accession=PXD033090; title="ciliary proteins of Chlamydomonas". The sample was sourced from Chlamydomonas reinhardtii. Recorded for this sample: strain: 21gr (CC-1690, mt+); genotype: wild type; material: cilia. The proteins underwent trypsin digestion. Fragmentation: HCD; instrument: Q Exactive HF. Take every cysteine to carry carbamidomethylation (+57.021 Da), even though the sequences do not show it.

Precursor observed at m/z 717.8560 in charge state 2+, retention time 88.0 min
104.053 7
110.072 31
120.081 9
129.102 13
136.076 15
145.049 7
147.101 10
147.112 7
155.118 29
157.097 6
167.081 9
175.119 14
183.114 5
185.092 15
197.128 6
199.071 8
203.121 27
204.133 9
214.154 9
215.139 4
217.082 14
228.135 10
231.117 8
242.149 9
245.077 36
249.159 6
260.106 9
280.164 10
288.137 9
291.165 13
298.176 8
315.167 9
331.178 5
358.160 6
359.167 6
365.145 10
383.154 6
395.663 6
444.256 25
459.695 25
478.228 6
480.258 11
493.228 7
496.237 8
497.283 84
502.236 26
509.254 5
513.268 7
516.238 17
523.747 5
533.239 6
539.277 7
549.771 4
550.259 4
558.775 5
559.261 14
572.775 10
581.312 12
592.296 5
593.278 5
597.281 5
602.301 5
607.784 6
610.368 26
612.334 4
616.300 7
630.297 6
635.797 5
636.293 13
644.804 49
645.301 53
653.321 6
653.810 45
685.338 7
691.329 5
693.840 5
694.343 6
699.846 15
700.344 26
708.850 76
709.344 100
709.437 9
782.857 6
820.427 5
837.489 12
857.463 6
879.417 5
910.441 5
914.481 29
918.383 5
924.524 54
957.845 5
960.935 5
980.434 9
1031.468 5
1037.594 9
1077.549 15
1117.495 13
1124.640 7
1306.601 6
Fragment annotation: y1 +R (175.119), y4 +PAT (444.256), y5 +H (581.312), y7 +YL (857.463), y8 +G (914.481), y9 +Y (1077.549), y9(2+) (539.277), b2 +N[+0.9840]E (245.077), b3 +L (358.160), a2 (217.082), parent-H2O(2+) (708.850), parent-NH3(2+) (709.344), imm(H) (110.072), imm(Y) (136.076)
Call: N[+0.9840]ELYGYLHPATR [0.85]
Modified residues: deamidation on N1; Chemical formula: C65H95N17O20; Calculated monoisotopic mass: 1433.6939 Da; Intensity explained: 28%; Cleavages seen: 7 of 11; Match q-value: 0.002; Order not shown by the fragments: N1-E2, Y6-L7, P9-T11